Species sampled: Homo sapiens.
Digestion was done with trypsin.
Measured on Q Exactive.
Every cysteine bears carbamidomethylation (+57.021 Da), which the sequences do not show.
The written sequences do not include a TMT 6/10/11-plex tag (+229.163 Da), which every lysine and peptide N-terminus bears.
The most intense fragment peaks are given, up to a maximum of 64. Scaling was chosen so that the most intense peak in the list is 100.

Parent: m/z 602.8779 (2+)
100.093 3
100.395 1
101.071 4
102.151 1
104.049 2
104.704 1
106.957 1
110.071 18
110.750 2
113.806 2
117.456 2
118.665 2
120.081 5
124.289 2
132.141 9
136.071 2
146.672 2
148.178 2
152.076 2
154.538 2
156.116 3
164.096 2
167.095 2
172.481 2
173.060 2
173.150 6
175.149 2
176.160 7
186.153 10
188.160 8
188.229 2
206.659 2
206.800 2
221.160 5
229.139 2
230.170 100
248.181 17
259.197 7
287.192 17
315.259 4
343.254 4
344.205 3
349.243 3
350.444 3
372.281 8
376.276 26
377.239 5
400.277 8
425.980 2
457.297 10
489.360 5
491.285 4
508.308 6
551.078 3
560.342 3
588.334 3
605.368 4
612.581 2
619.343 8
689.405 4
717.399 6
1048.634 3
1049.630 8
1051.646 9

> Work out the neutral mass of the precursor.
1203.741 Da, found by subtracting 1.00728 from the m/z and multiplying the difference by 2.

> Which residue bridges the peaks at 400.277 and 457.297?
The step is 57.020; glycine (G) has residue mass 57.021 and matches it.

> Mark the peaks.
- 230.17: whole tag
- 376.28: y1
- 287.19: b1
- 457.30: b3
- 372.28: a2
- 400.28: b2
- 259.20: a1
- 489.36: y2
- 101.07: Q immonium
- 560.34: a4
- 588.33: b4

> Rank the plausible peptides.
GLGMQLK
Probability: 95%